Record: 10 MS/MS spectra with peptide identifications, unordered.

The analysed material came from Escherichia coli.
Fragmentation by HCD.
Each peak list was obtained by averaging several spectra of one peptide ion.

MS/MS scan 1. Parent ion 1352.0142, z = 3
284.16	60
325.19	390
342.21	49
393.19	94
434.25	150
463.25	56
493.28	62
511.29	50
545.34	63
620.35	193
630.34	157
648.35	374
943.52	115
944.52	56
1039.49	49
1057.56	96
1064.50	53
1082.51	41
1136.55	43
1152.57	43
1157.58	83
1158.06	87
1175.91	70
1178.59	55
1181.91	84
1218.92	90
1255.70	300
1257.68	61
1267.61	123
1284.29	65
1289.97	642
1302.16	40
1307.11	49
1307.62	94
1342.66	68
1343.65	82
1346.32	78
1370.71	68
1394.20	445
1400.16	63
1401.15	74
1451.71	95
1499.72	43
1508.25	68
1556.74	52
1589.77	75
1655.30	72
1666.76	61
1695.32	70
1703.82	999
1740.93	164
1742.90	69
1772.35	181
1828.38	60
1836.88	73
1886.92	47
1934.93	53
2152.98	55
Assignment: SVPVQHPMYIDGQFVTWRGDAWIDVVNPATEAVISR
Estimated confidence: 0.90
Ions assigned: 545.34 y5; 943.52 y9; 1057.56 y10; 1255.70 y12; 1370.71 y13; 1740.93 y16; 1178.59 y21(2+); 1394.20 y25(2+); 1451.71 y26(2+); 1508.25 y27(2+); 1589.77 y28(2+); 1655.30 y29(2+); 1703.82 y30(2+); 1772.35 y31(2+); 1289.97 y34(3+); 284.16 b3; 511.29 b5; 648.35 b6; 1039.49 b9; 1152.57 b10; 1267.61 b11; 1157.58 b20(2+); 1342.66 b23(2+); 1400.16 b24(2+); 463.25 y9-H2O(2+); 1499.72 y27-NH3(2+); 1695.32 y30-NH3(2+); 493.28 b5-H2O; 630.34 b6-H2O; 1307.62 b12-NH3; 620.35 a6; 1346.32 prec-NH3(3+); 325.19 internal PVQ; 944.52 y9 13C; 1158.06 b20(2+) 13C

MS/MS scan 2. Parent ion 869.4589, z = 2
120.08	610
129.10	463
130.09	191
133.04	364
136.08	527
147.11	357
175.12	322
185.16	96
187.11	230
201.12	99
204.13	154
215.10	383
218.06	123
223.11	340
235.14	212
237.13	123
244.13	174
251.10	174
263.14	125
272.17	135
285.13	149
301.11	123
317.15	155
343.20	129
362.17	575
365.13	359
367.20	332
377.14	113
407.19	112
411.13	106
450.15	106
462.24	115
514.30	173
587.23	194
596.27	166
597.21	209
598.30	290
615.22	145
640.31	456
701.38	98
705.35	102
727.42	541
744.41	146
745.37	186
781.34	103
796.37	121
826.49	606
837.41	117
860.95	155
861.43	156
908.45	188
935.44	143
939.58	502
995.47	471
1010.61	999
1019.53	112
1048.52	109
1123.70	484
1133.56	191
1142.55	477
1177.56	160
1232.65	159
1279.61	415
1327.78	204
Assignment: SYC[+57.0215]GFIAIVGRPNVGK
Estimated confidence: 0.99
Ions assigned: 147.11 y1; 204.13 y2; 514.30 y5; 727.42 y7; 826.49 y8; 939.58 y9; 1010.61 y10; 1123.70 y11; 1327.78 y13; 744.41 y14(2+); 251.10 b2; 411.13 b3; 615.22 b5; 129.10 y1-H2O; 130.09 y1-NH3; 187.11 y2-NH3; 450.15 b4-H2O; 597.21 b5-H2O; 781.34 b7-H2O; 223.11 a2; 587.23 a5; 860.95 prec-NH3(2+); 218.06 internal C[+57.0215]G; 365.13 internal C[+57.0215]GF; 120.08 Imm-F; 133.04 Imm-C(cam); 136.08 Imm-Y

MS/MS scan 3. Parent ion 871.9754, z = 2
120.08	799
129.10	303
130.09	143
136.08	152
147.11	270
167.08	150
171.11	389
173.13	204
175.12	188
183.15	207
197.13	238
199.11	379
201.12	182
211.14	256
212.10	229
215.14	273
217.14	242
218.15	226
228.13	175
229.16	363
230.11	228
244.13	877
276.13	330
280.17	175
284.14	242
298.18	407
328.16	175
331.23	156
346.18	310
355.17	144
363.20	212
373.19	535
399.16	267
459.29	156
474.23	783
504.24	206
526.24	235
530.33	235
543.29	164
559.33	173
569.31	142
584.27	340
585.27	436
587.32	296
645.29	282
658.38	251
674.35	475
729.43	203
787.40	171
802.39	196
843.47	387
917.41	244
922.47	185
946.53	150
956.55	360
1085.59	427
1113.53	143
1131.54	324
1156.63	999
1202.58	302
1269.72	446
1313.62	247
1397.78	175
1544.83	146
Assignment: TPFQIAELNAQAQLAK
Estimated confidence: 0.99
Ions assigned: 147.11 y1; 218.15 y2; 331.23 y3; 459.29 y4; 530.33 y5; 729.43 y7; 843.47 y8; 956.55 y9; 1156.63 y11; 1269.72 y12; 1397.78 y13; 1544.83 y14; 199.11 b2; 346.18 b3; 474.23 b4; 587.32 b5; 787.40 b7; 129.10 y1-H2O; 130.09 y1-NH3; 201.12 y2-NH3; 328.16 b3-H2O; 569.31 b5-H2O; 171.11 a2; 559.33 a5; 228.13 internal LN; 276.13 internal FQ; 373.19 internal PFQ; 120.08 Imm-F

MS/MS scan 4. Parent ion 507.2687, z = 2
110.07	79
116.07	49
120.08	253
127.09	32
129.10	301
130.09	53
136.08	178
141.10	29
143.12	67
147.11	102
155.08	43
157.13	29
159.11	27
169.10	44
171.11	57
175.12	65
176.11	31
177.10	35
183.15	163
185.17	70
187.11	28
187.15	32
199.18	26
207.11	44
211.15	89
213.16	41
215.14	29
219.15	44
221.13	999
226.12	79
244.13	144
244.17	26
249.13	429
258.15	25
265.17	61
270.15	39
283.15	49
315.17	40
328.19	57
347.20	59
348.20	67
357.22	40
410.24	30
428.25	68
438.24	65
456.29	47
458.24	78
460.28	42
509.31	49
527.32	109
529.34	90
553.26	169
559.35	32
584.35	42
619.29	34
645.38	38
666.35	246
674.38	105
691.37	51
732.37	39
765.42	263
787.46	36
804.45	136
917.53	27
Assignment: TFVIDKAGY
Estimated confidence: 0.99
Ions assigned: 438.24 y4; 553.26 y5; 666.35 y6; 765.42 y7; 249.13 b2; 348.20 b3; 221.13 a2; 185.17 internal VI-CO; 213.16 internal VI; 244.13 internal DK; 315.17 internal DKA; 328.19 internal VID; 357.22 internal IDK; 428.25 internal IDKA; 456.29 internal VIDK; 120.08 Imm-F; 136.08 Imm-Y

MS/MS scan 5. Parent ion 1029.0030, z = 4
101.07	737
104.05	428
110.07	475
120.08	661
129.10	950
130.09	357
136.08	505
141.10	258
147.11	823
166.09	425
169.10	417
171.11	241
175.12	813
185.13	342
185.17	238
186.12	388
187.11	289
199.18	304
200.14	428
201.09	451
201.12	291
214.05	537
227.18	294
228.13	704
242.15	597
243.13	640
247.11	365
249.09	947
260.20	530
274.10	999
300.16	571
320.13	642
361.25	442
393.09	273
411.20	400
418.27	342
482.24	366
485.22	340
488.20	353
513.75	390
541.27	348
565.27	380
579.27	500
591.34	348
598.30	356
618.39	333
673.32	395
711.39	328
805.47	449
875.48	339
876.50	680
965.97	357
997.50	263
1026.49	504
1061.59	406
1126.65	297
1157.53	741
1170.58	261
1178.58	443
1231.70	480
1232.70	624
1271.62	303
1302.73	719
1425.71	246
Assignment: TGDVDGKPAAGGMLLQVM[+15.9949]PAQNAQQDDFDHLATLTETIK
Estimated confidence: 0.90
Ions assigned: 147.11 y1; 260.20 y2; 361.25 y3; 591.34 y5; 805.47 y7; 876.50 y8; 1126.65 y10; 1178.58 y21(2+); 274.10 b3; 488.20 b5; 673.32 b7; 1026.49 b12; 513.75 b12(2+); 1157.53 b13; 579.27 b13(2+); 129.10 y1-H2O; 130.09 y1-NH3; 411.20 internal PAQN; 482.24 internal PAQNA; 485.22 internal PAAGGM; 101.07 Imm-Q; 104.05 Imm-M; 110.07 Imm-H; 120.08 Imm-F

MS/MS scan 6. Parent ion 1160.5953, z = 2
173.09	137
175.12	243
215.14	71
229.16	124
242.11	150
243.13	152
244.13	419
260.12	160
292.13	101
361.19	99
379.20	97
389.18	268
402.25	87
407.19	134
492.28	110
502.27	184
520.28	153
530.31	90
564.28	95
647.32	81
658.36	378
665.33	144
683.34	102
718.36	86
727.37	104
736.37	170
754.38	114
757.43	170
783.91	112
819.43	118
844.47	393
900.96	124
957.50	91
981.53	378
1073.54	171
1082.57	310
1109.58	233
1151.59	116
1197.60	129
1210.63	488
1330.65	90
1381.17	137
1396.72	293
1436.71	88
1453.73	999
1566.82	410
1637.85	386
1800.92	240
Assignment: TASFLYALGWTQHSVGAQNIR
Estimated confidence: 0.99
Ions assigned: 175.12 y1; 402.25 y3; 530.31 y4; 658.36 y6; 757.43 y7; 844.47 y8; 981.53 y9; 1109.58 y10; 1210.63 y11; 1396.72 y12; 1453.73 y13; 727.37 y13(2+); 1566.82 y14; 783.91 y14(2+); 1637.85 y15; 819.43 y15(2+); 1800.92 y16; 900.96 y16(2+); 957.50 y17(2+); 173.09 b2; 260.12 b3; 407.19 b4; 520.28 b5; 683.34 b6; 754.38 b7; 1073.54 b20(2+); 1436.71 y13-NH3; 718.36 y13-H2O(2+); 242.11 b3-H2O; 389.18 b4-H2O; 502.27 b5-H2O; 665.33 b6-H2O; 736.37 b7-H2O; 379.20 a4; 492.28 a5; 1151.59 prec-H2O(2+); 244.13 internal SVG

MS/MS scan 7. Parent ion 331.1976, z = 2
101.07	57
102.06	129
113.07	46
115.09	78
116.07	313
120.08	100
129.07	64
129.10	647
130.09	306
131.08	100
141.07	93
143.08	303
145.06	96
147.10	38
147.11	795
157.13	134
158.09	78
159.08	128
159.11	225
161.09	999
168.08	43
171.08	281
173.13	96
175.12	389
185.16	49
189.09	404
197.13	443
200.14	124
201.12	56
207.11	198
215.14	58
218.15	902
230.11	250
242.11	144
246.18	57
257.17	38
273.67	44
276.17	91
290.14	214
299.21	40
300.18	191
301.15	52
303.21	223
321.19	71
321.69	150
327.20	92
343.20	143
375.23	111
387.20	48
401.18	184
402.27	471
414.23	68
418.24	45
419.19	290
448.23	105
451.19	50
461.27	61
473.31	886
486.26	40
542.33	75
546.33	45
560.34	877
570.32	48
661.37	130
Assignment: TSAALAK
Estimated confidence: 0.99
Ions assigned: 147.11 y1; 218.15 y2; 402.27 y4; 473.31 y5; 560.34 y6; 189.09 b2; 129.10 y1-H2O; 130.09 y1-NH3; 200.14 y2-H2O; 201.12 y2-NH3; 542.33 y6-H2O; 171.08 b2-H2O; 242.11 b3-H2O; 161.09 a2; 115.09 internal AA-CO; 131.08 internal SA-CO; 141.07 internal SA-H2O; 143.08 internal AA; 159.08 internal SA; 230.11 internal SAA; 327.20 internal AALA; 343.20 internal SAAL

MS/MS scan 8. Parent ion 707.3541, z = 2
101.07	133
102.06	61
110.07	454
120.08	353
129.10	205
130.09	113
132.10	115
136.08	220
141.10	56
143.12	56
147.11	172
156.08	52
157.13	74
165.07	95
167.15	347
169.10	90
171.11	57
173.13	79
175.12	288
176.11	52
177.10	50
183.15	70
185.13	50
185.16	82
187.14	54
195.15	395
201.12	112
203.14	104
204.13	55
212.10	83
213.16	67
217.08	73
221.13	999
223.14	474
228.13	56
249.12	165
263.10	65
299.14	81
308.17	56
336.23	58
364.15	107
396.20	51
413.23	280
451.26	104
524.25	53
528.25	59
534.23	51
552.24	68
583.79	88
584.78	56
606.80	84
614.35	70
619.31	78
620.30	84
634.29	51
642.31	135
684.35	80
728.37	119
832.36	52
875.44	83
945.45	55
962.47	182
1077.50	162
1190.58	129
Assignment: TFDTPTHPNSLAL
Estimated confidence: 0.90
Ions assigned: 132.10 y1; 203.14 y2; 614.35 y6; 249.12 b2; 364.15 b3; 185.13 y2-H2O; 221.13 a2; 299.14 internal PNS; 634.29 internal PTHPNS; 110.07 Imm-H; 120.08 Imm-F

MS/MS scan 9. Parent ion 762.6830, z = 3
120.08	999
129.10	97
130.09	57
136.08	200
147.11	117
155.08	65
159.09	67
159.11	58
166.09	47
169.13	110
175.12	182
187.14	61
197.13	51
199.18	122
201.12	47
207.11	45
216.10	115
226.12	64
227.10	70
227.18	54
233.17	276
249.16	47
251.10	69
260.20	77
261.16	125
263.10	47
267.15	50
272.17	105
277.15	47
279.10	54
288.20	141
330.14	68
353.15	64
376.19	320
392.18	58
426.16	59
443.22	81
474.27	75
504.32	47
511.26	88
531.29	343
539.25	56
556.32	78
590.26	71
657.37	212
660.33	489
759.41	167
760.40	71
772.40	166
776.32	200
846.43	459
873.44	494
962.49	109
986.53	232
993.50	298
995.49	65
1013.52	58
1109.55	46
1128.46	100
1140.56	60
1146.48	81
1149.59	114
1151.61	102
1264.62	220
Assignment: TNNLM[+15.9949]ADPEGSFFSVEGGEIR
Estimated confidence: 0.99
Ions assigned: 175.12 y1; 288.20 y2; 474.27 y4; 531.29 y5; 660.33 y6; 846.43 y8; 993.50 y9; 1140.56 y10; 216.10 b2; 330.14 b3; 443.22 b4; 590.26 b5; 776.32 b7; 1146.48 b11; 1128.46 b11-H2O; 227.10 internal PE; 120.08 Imm-F

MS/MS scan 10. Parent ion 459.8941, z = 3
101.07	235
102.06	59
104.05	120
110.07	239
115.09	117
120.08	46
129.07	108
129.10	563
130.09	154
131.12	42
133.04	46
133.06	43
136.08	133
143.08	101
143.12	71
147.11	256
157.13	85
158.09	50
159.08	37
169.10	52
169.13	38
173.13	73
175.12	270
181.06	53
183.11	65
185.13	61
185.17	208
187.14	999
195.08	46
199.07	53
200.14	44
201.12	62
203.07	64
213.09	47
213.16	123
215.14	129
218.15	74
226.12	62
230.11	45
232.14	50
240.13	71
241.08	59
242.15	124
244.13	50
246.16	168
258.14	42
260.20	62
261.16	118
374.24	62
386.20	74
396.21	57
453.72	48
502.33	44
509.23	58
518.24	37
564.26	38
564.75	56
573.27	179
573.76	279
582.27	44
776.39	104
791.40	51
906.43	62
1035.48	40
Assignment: TLQEDC[+57.0215]EKLNK
Estimated confidence: 0.99
Ions assigned: 147.11 y1; 261.16 y2; 374.24 y3; 502.33 y4; 791.40 y6; 396.21 y6(2+); 906.43 y7; 453.72 y7(2+); 1035.48 y8; 518.24 y8(2+); 582.27 y9(2+); 215.14 b2; 129.10 y1-H2O; 130.09 y1-NH3; 244.13 y2-NH3; 509.23 y8-H2O(2+); 573.27 y9-H2O(2+); 573.76 y9-NH3(2+); 187.14 a2; 101.07 Imm-Q; 102.06 Imm-E; 133.04 Imm-C(cam)